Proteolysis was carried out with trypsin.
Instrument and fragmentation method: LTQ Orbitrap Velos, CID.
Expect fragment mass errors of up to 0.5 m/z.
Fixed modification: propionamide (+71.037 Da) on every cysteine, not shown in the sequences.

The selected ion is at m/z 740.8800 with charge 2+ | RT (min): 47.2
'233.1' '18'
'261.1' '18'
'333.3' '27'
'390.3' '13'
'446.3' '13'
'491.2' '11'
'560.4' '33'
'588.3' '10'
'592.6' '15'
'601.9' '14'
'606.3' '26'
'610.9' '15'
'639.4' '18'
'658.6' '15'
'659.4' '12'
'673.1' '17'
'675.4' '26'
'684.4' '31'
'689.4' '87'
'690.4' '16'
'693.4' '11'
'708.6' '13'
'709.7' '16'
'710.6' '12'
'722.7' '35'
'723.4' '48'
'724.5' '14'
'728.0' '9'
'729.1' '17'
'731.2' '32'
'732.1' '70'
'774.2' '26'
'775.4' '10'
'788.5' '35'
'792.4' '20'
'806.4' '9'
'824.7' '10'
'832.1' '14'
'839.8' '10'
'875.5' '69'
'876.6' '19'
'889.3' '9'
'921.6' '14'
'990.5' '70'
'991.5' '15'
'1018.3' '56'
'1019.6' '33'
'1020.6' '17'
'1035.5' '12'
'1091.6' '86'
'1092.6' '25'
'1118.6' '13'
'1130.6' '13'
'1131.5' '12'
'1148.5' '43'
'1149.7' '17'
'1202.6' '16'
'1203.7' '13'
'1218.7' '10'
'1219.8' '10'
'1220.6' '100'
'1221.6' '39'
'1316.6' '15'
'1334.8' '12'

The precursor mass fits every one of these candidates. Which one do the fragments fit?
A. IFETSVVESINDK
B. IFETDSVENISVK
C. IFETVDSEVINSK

The answer is B.

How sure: 99%
Ion assignments: {"333.3": "y3", "446.3": "y4", "560.4": "y5", "689.4": "y6", "788.5": "y7", "875.5": "y8", "990.5": "y9", "1091.6": "y10", "1220.6": "y11", "610.9": "y11 2+", "684.4": "y12 2+", "261.1": "b2", "390.3": "b3", "491.2": "b4", "606.3": "b5", "693.4": "b6", "792.4": "b7", "921.6": "b8", "1035.5": "b9", "1148.5": "b10", "1334.8": "b12", "1202.6": "y11-H2O", "588.3": "b5-H2O", "1130.6": "b10-H2O", "1316.6": "b12-H2O", "675.4": "b6-H2O or y12-H2O 2+", "732.1": "precursor-H2O 2+", "690.4": "y6 isotope", "876.6": "y8 isotope", "991.5": "y9 isotope", "1092.6": "y10 isotope", "1149.7": "b10 isotope", "1203.7": "y11-H2O isotope", "1221.6": "y11 isotope"}